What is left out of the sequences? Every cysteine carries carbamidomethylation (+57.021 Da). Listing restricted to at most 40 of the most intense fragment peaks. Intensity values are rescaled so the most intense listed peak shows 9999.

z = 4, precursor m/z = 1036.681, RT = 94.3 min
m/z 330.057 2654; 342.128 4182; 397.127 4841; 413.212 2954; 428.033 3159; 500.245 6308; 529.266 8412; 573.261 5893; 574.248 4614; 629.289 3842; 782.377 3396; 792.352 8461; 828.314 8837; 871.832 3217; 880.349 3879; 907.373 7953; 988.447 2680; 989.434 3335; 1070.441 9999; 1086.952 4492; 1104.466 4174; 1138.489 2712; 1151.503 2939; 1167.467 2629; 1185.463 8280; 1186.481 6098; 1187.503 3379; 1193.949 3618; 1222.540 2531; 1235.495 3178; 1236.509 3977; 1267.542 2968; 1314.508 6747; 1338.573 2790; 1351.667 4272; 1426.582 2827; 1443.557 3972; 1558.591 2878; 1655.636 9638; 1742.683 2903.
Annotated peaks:
internal PDE: 342.128
y3: 413.212
y4: 500.245
b6: 573.261
y5: 629.289
y6: 792.352
y13++: 828.314
y14++: 871.832
y7: 907.373
b10: 989.434
y8: 1070.441
b11: 1104.466
y9-H2O: 1167.467
y9: 1185.463
y20++: 1193.949
b23-NH3++: 1236.509
b12: 1267.542
y10: 1314.508
b13: 1338.573
y11: 1443.557
y12: 1558.591
y13: 1655.636
y14: 1742.683
Rank 1: DNGGKTPGDFN(+0.98)YAYQKPESTTESPDEEDYDYESHEK, medium; alternatively DN(+0.98)GGKTPGDFNYAYQKPESTTESPDEEDYDYESHEK, very low
Same sequence; the site is what is uncertain.
Observed mass: 4142.695 Da

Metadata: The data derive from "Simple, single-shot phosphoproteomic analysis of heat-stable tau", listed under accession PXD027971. Organisms in this study: Macaca mulatta and Rattus norvegicus. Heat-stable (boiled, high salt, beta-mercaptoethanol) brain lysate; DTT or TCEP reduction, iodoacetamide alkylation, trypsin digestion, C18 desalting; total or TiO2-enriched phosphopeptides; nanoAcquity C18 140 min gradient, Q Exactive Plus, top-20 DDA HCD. Digestion enzyme: trypsin.